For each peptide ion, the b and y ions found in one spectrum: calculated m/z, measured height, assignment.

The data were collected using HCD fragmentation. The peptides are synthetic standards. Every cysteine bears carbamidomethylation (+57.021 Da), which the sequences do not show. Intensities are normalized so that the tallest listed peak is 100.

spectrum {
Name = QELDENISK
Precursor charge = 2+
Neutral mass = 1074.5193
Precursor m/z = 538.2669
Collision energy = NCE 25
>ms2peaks
147.113 ... 19 y1 / 234.145 ... 56 y2 / 258.108 ... 25 b2
347.229 ... 12 y3 / 409.716 ... 50 y7++ / 461.272 ... 31 y4
590.314 ... 44 y5 / 705.341 ... 100 y6 / 818.425 ... 75 y7
947.468 ... 6 y8
}

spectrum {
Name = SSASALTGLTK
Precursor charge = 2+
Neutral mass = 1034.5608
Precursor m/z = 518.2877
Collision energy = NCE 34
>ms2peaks
147.113 ... 11 y1 / 175.071 ... 37 b2 / 246.108 ... 9 b3
248.160 ... 23 y2 / 316.703 ... 2 y6++ / 333.140 ... 4 b4
361.245 ... 7 y3 / 404.178 ... 3 b5 / 418.266 ... 27 y4
519.314 ... 48 y5 / 632.398 ... 58 y6 / 703.435 ... 57 y7
790.467 ... 100 y8 / 861.504 ... 58 y9 / 948.536 ... 7 y10
}

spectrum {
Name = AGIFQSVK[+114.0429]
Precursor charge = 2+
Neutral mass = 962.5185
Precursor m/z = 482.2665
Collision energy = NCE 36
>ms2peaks
129.066 ... 6 b2 / 242.150 ... 21 b3 / 261.156 ... 100 y1
360.224 ... 26 y2 / 389.218 ... 3 b4 / 447.256 ... 18 y3
575.315 ... 1 y4 / 722.383 ... 5 y5 / 835.467 ... 2 y6
}